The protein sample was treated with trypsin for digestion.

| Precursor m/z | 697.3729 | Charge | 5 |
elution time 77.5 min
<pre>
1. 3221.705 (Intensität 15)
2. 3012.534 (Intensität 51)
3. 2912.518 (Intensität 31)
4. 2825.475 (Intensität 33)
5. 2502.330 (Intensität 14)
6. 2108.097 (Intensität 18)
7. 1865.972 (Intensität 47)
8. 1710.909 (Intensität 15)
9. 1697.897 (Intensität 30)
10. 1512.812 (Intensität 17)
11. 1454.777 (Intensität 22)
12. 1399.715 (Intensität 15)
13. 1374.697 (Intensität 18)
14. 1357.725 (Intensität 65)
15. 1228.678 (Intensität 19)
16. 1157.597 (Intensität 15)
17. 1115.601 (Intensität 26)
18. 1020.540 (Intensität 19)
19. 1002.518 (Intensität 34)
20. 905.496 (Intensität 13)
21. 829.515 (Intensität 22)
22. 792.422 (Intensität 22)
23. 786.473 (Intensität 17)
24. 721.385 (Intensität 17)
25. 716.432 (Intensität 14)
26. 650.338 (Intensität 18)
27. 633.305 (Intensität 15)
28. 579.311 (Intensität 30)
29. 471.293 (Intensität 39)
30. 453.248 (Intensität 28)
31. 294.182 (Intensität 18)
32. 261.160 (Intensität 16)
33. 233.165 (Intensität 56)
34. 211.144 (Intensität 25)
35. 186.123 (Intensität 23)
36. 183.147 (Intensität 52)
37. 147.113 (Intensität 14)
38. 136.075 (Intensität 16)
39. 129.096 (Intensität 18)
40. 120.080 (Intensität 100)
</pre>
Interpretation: FLPIVSPFHSHLLEPANALIEHDLAAAGVEFK (prob. 0.99)
Mods: none
Elemental formula: C164H248N40O44
Explained intensity: 68%
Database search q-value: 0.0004
Order taken from the database: F1-L2, P3-I4, V5-L12, L13-E14, P15-A16, N17-A18, I20-E21, G28-E30
Annotation: 120.080 F immonium | 1357.725 b12-H2O | 233.165 a2 | 183.147 internal-LP-CO | 3012.534 y28 | 1865.972 y18 | 471.293 b4 | 1002.518 y10-H2O | 579.311 y5 | 1697.897 y16 | 211.144 internal-LP | 792.422 y8 | 1020.540 y10 | 2108.097 y20 | 650.338 y6 | 294.182 y2 | 721.385 y7 | 1512.812 y14 | 261.160 b2 | 1157.597 y11 | 1399.715 y13 | 147.113 y1 | 905.496 y9